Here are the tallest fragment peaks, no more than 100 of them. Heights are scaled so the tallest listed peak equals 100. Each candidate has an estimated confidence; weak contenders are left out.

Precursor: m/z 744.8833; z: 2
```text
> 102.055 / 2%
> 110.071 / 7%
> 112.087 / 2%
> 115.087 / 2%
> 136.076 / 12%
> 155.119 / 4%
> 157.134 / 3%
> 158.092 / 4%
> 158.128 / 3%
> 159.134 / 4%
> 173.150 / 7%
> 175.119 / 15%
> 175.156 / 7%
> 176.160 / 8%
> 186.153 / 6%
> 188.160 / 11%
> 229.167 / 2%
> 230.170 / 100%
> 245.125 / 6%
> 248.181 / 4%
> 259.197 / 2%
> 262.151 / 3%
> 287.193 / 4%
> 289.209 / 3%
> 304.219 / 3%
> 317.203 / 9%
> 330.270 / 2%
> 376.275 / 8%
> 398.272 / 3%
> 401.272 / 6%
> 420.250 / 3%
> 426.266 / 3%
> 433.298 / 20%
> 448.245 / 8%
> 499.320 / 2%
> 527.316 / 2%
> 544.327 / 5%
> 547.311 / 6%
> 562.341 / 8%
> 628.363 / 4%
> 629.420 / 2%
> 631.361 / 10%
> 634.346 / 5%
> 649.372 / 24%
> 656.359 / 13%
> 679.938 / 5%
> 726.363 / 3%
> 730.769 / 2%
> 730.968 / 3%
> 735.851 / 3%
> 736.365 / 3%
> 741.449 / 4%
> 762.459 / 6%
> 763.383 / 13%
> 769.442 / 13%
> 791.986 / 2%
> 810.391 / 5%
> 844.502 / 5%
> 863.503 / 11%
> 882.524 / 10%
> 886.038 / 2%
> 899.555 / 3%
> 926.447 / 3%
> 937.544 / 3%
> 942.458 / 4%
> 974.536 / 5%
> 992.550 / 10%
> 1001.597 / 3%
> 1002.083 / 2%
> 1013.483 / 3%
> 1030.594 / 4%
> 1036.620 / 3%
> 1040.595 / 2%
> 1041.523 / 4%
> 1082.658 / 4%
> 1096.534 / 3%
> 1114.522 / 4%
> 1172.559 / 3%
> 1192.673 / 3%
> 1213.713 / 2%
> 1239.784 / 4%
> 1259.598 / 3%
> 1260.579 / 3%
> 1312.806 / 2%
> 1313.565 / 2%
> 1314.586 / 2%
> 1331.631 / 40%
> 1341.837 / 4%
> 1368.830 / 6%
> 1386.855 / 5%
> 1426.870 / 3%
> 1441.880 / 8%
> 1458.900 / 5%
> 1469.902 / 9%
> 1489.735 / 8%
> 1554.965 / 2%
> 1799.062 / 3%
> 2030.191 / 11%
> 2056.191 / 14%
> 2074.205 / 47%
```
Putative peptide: [TMT6plex]-SMVSEYSTISR (confidence 99%)
Elemental formula: C60[13C]4H106N15[15N]O22S; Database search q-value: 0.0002; Protein match: Protein inscuteable homolog (Insc, Q3HNM7); Location: 163-173; Species: Mus musculus; Residues whose order the peaks leave open: none
What each peak is:
- cleaved tag, 230.170
- y1+, 175.119
- b5+, 763.383
- immonium Y, 136.076
- b1+, 317.203
- b2+, 448.245
- y2-NH3+, 245.125
- b3+, 547.311
- b4+, 634.346
- b8+, 1114.522
- y8+, 942.458
- y1-NH3+, 158.092
- y9+, 1041.523
- y10+, 1172.559
- b8-H2O+, 1096.534
- a2+, 420.250
- a1+, 289.209
- y2+, 262.151
- b6+, 926.447
- b7+, 1013.483
- precursor-NH3++, 736.365
- immonium R-NH3, 112.087
- immonium E, 102.055

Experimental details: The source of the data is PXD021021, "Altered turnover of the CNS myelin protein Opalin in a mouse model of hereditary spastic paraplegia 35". The origin of the sample is Mus musculus. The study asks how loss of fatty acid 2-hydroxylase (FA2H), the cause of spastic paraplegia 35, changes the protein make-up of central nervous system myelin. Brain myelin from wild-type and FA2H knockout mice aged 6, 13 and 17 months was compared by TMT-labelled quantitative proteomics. Conditions of this sample: material: brain myelin; mixed conditions: wild type and FA2H knockout at 6, 13 and 17 months. Digestion enzyme: trypsin. The data come from LTQ Orbitrap Velos. The software merged each recognised isotope cluster into one peak at charge 1.